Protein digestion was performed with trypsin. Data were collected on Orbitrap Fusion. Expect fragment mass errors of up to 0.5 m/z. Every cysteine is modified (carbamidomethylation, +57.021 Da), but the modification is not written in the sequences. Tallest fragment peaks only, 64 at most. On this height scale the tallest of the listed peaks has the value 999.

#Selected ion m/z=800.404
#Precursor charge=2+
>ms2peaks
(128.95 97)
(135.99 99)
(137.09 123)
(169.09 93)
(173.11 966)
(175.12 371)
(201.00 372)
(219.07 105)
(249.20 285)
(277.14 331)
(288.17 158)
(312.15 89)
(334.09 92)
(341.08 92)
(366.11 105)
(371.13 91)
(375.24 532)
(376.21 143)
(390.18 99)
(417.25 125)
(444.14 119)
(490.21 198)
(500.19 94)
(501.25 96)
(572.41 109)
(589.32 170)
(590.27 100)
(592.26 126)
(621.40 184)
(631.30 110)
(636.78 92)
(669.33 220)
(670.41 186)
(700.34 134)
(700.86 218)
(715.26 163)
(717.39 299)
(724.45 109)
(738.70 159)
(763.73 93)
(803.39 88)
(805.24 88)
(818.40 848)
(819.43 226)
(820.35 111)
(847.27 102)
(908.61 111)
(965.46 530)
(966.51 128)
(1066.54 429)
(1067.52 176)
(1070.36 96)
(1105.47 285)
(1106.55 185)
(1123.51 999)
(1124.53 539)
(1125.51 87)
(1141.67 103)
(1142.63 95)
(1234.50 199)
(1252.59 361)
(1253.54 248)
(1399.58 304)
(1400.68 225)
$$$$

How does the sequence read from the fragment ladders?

In neutral form, the 2+ precursor at m/z 800.404 has a mass of 1598.793 Da.

The y series goes from the C-terminus, and its starting value is water plus a proton (19.018):
y1 175.12: +156.10 = R
y2 288.17: +113.05 = L/I
y3 375.24: +87.07 = S
y4 490.21: +114.97 = D
y5 589.32: +99.11 = V
y6 717.39: +128.07 = K/Q
y7 818.40: +101.01 = T
y8 965.46: +147.06 = F
y9 1066.54: +101.08 = T
y10 1123.51: +56.97 = G
y11 1252.59: +129.08 = E
y12 1399.58: +146.99 = F
Subtracting the last y ion from MH+: 200.22 = possibly A + E, or L/I + S, or T + V

From these steps alone: {200.22}FEGTFT(K/Q)VDSLR. L stands for leucine or isoleucine, which have the same mass.

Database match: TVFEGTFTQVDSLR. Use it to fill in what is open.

200.22 = TV (calculated 200.116)
The whole peptide comes to 1598.794 Da, against 1598.793 measured.

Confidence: high
Peak assignments:
175.12 y1
288.17 y2
375.24 y3
490.21 y4
589.32 y5
717.39 y6
818.40 y7
965.46 y8
1066.54 y9
1123.51 y10
1252.59 y11
1399.58 y12
201.00 b2
173.11 a2
700.34 y6-NH3 or y12^2
376.21 y3+i
819.43 y7+i
966.51 y8+i
1067.52 y9+i
1124.53 y10+i
1253.54 y11+i
1400.68 y12+i